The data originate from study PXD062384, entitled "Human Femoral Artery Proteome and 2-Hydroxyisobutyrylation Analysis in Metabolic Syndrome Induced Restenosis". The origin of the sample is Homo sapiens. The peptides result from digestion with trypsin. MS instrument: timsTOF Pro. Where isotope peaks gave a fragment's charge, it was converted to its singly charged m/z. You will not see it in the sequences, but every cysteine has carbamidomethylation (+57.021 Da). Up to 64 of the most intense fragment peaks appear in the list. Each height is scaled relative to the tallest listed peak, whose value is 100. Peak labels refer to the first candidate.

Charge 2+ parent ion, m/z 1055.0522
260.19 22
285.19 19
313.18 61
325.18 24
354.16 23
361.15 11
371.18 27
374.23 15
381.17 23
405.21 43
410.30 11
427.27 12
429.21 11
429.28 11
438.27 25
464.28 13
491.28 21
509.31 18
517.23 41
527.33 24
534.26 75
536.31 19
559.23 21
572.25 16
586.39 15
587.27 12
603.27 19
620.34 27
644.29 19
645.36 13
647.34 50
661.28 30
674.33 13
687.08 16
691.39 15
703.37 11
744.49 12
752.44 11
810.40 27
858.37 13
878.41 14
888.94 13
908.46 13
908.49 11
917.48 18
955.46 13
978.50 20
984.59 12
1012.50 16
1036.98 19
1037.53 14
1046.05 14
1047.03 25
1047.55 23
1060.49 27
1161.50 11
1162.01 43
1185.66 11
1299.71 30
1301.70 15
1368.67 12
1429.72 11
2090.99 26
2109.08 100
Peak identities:
* 2109.08 = precursor
* 534.26 = b4
* 647.34 = b5
* 405.21 = b3
* 517.23 = b4-NH3
* 1299.71 = y11
* 810.40 = b6
* 260.19 = y2
* 586.39 = y5
* 374.23 = y3
* 1046.05 = precursor-H2O^2
* 908.46 = y15-NH3^2
* 984.59 = y8
* 1185.66 = y10
Likeliest peptide: YLQEIYNSNNQK(+27.99)IVNLK, 85%
Mods: formylation on K12
Chemical formula: C94H149N25O30
Monoisotopic mass: 2108.0902 Da
Matched intensity: 33%
Cleavages seen: 9 of 16
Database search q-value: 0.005
Source protein: Fibrinogen gamma chain (FGG, P02679)
Protein positions: 135-151
Protein's organism: Homo sapiens
Observed mass: 2108.090 Da
Stretches of unproven order: Y1-Q3, S8-N9, N10-K12, I13-V14, L16-K17